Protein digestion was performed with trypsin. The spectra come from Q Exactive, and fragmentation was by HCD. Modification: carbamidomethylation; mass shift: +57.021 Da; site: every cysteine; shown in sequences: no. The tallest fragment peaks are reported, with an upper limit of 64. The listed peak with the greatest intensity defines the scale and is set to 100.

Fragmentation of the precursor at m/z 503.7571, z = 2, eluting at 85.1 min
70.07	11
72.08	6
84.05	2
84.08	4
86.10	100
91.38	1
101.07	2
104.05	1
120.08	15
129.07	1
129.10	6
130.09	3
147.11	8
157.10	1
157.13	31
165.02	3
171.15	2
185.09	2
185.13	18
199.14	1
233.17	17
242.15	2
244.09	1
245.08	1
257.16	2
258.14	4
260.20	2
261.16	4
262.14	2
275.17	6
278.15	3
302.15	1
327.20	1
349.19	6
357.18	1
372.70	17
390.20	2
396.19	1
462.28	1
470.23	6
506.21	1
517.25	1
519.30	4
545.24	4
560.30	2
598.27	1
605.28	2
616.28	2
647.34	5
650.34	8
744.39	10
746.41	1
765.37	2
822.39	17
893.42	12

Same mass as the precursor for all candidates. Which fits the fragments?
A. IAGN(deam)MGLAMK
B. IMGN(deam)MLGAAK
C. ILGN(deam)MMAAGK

A, namely IAGN(deam)MGLAMK.

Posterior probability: 99%
Labelled peaks: Imm-K-NH3 at 84.08, Imm-L/I at 86.10, AG-CO internal at 101.07, Imm-M at 104.05, AG internal at 129.07, y1-H2O at 129.10, y1-NH3 at 130.09, y1 at 147.11, a2 at 157.13, b2 at 185.13, b3 at 242.15, AGN(deam) internal at 244.09, y2 at 278.15, MGL internal at 302.15, y3 at 349.19, b4 at 357.18, y4 at 462.28, a6 at 517.25, y5 at 519.30, b6 at 545.24, y6 at 650.34, y7 at 765.37, y8 at 822.39, y9 at 893.42